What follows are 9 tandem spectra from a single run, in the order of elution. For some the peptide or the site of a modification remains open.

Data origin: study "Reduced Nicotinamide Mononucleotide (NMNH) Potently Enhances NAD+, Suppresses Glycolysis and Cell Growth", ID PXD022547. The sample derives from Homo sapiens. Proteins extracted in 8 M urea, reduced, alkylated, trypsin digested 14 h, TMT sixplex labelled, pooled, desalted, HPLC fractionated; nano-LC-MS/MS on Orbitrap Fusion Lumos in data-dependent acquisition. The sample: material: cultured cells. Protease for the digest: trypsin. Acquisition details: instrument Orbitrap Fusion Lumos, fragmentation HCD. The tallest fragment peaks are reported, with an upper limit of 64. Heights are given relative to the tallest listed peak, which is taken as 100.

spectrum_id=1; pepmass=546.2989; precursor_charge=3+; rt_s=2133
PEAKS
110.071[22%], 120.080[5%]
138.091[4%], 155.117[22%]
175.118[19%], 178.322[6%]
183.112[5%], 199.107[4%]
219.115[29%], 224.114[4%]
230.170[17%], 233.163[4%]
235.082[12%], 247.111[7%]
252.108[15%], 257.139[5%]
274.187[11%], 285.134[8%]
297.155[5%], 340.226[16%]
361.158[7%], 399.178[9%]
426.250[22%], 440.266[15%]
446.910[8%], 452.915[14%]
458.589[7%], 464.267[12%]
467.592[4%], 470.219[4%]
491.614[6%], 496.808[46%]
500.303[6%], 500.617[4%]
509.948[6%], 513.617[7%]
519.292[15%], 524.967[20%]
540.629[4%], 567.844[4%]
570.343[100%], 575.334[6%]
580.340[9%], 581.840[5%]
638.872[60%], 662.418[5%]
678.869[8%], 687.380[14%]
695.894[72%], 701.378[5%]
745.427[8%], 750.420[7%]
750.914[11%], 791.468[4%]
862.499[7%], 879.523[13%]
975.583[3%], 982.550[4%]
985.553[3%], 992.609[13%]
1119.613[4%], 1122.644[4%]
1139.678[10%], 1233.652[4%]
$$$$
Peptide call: M[+15.9949]VNHFIAEFK[+229.1629]R
Confidence in the match: secure
Formula: C72[13C]4H118N19[15N]O18S
Bond coverage: 8 of 10
Protein: Heat shock cognate 71 kDa protein (HSPA8, P11142)
Peaks accounted for:
y1	175.118
y3^2	340.226
y5	879.523
y5^2	440.266
y6	992.609
y6^2	496.808
y7	1139.678
y7^2	570.343
y8^2	638.872
y8^3	426.250
y9^2	695.894
y9^3	464.267
y10^2	745.427
b2	247.111
b3	361.158
y3-NH3	662.418
y4-NH3	791.468
y5-NH3	862.499
y6-NH3	975.583
y7-NH3	1122.644
y9-NH3^2	687.380
b2-CH4SO	183.112
b3-CH4SO	297.155
a2	219.115
p-CH4SO^3	524.967
p-NH3^3	540.629
int. NH-CO	224.114
int. NH	252.108
int. HF-CO	257.139
int. HF	285.134
int. NHF	399.178
imm(H)	110.071
imm(F)	120.080
whole tag	230.170

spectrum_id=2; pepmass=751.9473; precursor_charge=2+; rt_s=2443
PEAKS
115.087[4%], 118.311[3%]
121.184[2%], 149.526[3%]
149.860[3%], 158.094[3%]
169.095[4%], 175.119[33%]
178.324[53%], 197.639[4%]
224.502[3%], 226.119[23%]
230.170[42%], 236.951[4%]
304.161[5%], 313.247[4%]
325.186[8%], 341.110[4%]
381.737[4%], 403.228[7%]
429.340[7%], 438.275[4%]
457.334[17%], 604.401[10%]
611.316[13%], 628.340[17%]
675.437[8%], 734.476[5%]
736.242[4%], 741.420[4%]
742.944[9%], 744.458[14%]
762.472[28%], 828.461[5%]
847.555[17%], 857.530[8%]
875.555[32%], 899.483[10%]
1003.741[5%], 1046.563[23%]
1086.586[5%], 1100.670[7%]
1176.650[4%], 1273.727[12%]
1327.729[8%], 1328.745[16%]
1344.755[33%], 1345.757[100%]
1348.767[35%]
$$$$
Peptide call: K[+229.1629]VFASLPQVER
Confidence in the match: favoured
Competing matches: [+229.1629]-KVFASLPQVER (outside chance)
Protein: WD repeat-containing protein 1 (WDR1, O75083)
Peaks accounted for (top candidate):
y1	175.119
y2	304.161
y3	403.228
y5	628.340
y6	741.420
y7	828.461
y8	899.483
y9	1046.563
b2	457.334
b3	604.401
b4	675.437
b5	762.472
b5^2	381.737
b6	875.555
b6^2	438.275
b8	1100.670
y1-NH3	158.094
y5-NH3	611.316
b5-H2O	744.458
b6-H2O	857.530
a2	429.340
a5	734.476
a6	847.555
p-H2O^2	742.944
int. PQV	325.186
whole tag	230.170

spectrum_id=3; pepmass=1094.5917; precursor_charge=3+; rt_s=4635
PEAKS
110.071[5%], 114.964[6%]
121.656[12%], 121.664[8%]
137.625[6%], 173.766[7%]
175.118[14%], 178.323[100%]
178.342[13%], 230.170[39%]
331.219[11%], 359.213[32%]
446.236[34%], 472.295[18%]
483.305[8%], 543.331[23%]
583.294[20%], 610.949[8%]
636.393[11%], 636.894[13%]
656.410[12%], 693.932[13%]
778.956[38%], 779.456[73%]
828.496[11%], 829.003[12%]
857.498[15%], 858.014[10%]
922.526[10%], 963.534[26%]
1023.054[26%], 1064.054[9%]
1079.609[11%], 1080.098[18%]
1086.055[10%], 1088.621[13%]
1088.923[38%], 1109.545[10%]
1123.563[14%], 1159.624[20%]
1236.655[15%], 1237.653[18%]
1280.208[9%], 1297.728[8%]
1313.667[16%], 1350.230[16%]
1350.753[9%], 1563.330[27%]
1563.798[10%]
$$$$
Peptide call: [+229.1629]-ELALGSNK[+229.1629]LGDVGMAELC[+57.0215]PGLLHPSSR with an M+2 precursor
Confidence in the match: secure
Formula: C136[13C]8H241N37[15N]2O43S2
Bond coverage: 14 of 26
Protein: Ribonuclease inhibitor (RNH1, P13489)
Peaks accounted for:
y1	175.118
y4	446.236
y5	583.294
y9	963.534
y10	1123.563
y11	1236.655
b1	359.213
b2	472.295
b3	543.331
b4	656.410
b8^2	636.393
b11^2	778.956
b12^2	828.496
b14^2	922.526
a1	331.219
imm(H)	110.071
whole tag	230.170
b8^2 M+1	636.894
b11^2 M+1	779.456
b12^2 M+1	829.003
y11 M+1	1237.653

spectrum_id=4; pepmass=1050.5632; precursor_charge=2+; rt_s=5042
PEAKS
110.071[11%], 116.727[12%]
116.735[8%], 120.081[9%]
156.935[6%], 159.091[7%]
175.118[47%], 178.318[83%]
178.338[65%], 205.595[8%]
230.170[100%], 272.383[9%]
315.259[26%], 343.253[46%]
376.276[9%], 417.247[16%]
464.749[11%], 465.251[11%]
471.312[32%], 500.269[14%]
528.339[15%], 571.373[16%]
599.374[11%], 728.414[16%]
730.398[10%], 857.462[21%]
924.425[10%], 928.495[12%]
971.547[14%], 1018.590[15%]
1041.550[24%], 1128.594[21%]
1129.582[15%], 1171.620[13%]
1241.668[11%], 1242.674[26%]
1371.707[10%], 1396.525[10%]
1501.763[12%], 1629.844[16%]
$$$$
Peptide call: [+229.1629]-LQGAEEAAELQLAELER with an M+1 precursor
Confidence in the match: secure
Formula: C87[13C]4H152N23[15N]O32
Bond coverage: 12 of 16
Protein: Pericentrin (PCNT, O95613)
Peaks accounted for:
y1	175.118
y3	417.247
y6	730.398
y8	971.547
y10	1171.620
y11	1242.674
y12	1371.707
b1	343.253
b2	471.312
b3	528.339
b4	599.374
b5	728.414
b6	857.462
b7	928.495
b9	1128.594
b10	1241.668
a1	315.259
a4	571.373
p-NH3^2	1041.550
whole tag	230.170

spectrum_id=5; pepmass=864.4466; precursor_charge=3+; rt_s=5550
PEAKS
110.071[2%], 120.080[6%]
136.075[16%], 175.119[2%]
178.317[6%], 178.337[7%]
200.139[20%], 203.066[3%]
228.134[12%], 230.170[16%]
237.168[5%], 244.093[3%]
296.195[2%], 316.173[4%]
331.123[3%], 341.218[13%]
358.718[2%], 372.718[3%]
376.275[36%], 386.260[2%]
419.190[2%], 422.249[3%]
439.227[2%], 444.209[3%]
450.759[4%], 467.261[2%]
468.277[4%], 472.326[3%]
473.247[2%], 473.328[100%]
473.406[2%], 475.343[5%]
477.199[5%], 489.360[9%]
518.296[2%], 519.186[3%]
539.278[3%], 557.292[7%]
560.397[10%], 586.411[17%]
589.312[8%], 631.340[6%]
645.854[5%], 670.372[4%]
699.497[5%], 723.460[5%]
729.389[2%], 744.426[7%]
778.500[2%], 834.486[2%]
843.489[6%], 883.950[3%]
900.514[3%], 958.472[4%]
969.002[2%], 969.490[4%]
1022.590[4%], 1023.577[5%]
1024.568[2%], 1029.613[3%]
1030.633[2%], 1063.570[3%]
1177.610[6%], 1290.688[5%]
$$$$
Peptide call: NLITDIC[+57.0215]TEQC[+57.0215]TLSDQLLPK[+229.1629]
Confidence in the match: probable
Formula: C107[13C]4H188N27[15N]O38S2
Bond coverage: 9 of 19
Protein: Nck-associated protein 1 (NCKAP1, Q9Y2A7)
Peaks accounted for:
y1	376.275
y2	473.328
y2^2	237.168
y3	586.411
y4	699.497
y7	1029.613
b2	228.134
b3	341.218
b5	557.292
b6	670.372
b5-H2O	539.278
a2	200.139
int. SD	203.066
int. DQ	244.093
int. SDQ	331.123
int. LSDQ	444.209
int. C[+57.0215]TEQ	519.186
whole tag	230.170

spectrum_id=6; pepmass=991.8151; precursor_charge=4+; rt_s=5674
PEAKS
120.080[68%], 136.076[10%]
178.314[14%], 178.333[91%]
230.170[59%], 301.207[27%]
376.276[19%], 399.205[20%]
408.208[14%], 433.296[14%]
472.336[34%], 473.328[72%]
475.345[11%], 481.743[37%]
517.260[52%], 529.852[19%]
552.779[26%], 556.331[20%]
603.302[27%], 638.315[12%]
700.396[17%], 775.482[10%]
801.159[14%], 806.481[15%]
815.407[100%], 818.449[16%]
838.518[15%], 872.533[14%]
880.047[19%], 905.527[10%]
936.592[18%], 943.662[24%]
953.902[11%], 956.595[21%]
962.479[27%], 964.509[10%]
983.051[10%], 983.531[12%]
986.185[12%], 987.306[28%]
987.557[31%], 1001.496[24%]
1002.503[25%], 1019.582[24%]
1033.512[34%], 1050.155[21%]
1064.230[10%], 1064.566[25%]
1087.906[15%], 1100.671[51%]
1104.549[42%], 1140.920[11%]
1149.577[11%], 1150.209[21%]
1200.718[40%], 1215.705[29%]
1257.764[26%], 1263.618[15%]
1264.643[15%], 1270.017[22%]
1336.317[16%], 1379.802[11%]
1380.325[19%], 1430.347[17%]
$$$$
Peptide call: [+229.1629]-APSAGSDFAATSGTLTVTNLLEK[+229.1629]VDDK[+229.1629]IPK[+229.1629] with an M+1 precursor
Confidence in the match: secure
Formula: C165[13C]16H300N38[15N]4O55
Bond coverage: 18 of 29
Protein: ATPase family gene 2 protein homolog A (AFG2A, Q8NB90)
Peaks accounted for:
y1	376.276
y2	473.328
y4	943.662
y4^2	472.336
y5^2	529.852
y9^2	880.047
y10^2	936.592
y12^2	1050.155
y13^2	1100.671
y14^2	1150.209
y15^2	1200.718
y16^3	838.518
y18^2	1336.317
y20^2	1430.347
y20^3	953.902
b1	301.207
b4	556.331
b7	815.407
b8	962.479
b9	1033.512
b10	1104.549
p-NH3^4	987.306
imm(F)	120.080
whole tag	230.170
p-NH3^4 M+1	987.557

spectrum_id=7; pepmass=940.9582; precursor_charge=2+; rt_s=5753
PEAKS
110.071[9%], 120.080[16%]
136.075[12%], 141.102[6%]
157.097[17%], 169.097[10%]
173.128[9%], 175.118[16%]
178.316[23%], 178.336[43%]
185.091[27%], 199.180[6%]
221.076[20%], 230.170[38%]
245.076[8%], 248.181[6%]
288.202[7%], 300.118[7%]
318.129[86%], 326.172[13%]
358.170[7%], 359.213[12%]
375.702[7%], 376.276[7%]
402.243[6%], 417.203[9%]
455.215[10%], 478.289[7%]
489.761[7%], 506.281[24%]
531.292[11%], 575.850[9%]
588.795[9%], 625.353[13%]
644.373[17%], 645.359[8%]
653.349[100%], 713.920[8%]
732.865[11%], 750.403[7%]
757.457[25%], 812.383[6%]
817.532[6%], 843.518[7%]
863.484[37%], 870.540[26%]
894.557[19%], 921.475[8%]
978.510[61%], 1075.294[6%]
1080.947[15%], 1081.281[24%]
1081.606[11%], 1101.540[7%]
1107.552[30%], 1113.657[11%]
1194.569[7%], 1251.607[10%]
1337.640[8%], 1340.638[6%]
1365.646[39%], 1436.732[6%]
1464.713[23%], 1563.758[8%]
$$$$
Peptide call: [+229.1629]-EFFPLDESGNVVPSD
Confidence in the match: secure
Formula: C82[13C]4H126N17[15N]O29
Bond coverage: 12 of 14
Protein: Aldo-keto reductase family 1 member B1 (AKR1B1, P15121)
Peaks accounted for:
y2	221.076
y3	318.129
b1	359.213
b2	506.281
b3	653.349
b4	750.403
b5	863.484
b6	978.510
b7	1107.552
b9	1251.607
b10	1365.646
b11	1464.713
y3-H2O	300.118
a2	478.289
a3	625.353
int. PS-CO	157.097
int. PS	185.091
int. DE	245.076
int. PLD	326.172
int. SGNV	358.170
int. PLDE	455.215
imm(F)	120.080
whole tag	230.170

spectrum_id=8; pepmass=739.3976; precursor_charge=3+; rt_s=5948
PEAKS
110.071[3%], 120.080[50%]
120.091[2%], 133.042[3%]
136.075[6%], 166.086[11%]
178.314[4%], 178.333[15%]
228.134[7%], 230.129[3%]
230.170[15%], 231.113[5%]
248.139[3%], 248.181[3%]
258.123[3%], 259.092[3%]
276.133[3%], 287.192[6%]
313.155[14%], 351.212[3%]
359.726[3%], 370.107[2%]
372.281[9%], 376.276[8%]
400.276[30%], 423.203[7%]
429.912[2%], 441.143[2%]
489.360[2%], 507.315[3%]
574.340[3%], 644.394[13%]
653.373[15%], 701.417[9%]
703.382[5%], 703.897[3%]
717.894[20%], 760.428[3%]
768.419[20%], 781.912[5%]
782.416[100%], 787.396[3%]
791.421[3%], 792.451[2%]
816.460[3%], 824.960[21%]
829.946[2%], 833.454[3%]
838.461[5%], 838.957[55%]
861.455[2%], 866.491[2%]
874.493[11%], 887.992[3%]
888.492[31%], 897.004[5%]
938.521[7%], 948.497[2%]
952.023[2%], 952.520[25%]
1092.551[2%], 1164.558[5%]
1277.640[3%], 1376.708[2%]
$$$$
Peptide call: [+229.1629]-GLPFGC[+57.0215]SK[+229.1629]EEIVQFF
Confidence in the match: secure
Formula: C98[13C]8H160N20[15N]2O27S
Bond coverage: 11 of 14
Peaks accounted for:
y1	166.086
y2	313.155
y5	653.373
y6	782.416
b1	287.192
b2	400.276
b4	644.394
b5	701.417
b6	861.455
b9^2	717.894
b11^2	838.957
b12^2	888.492
b13^2	952.520
y3-H2O	423.203
b11-H2O^2	829.946
a2	372.281
a6	833.454
int. VQ	228.134
int. QF-CO	248.139
int. EE	259.092
int. QF	276.133
int. SK[+229.1629]E	574.340
int. SK[+229.1629]EE	703.382
imm(F)	120.080
imm(C(cam))	133.042
whole tag	230.170

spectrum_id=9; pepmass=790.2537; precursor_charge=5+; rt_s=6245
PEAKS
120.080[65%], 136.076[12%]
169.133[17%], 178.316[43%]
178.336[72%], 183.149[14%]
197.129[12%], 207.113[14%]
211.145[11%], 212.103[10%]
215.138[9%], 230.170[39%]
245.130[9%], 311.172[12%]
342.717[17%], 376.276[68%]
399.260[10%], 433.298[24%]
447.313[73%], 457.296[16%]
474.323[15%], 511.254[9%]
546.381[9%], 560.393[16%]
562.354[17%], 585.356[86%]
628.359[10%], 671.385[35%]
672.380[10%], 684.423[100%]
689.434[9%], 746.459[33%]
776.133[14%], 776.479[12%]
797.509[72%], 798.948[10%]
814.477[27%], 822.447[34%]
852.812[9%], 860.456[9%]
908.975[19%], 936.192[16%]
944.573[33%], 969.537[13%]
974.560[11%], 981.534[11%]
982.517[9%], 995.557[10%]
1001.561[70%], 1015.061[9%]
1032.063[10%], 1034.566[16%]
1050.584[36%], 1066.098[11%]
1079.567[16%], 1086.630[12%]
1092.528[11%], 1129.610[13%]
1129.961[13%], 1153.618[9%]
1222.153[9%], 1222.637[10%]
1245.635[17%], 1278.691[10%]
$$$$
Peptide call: [+229.1629]-LNQVIFPVSYN[+0.9840]DK[+229.1629]FYK[+229.1629]DVLEVGELAK[+229.1629] with an M+1 precursor
Confidence in the match: probable
Formula: C174[13C]16H297N35[15N]4O50
Bond coverage: 16 of 25
Protein: N-alpha-acetyltransferase 50 (NAA50, Q9GZZ1)
Peaks accounted for:
y1	376.276
y2	447.313
y3	560.393
y4	689.434
y5	746.459
y7	974.560
y14^3	776.133
y15^3	814.477
y16^3	852.812
y18^3	936.192
y20^3	1001.561
y21^3	1050.584
b2	457.296
b3	585.356
b4	684.423
b5	797.509
b6	944.573
b20^3	1034.566
b23^3	1129.610
int. PV-CO	169.133
int. PV	197.129
int. FP	245.130
imm(F)	120.080
imm(Y)	136.076
whole tag	230.170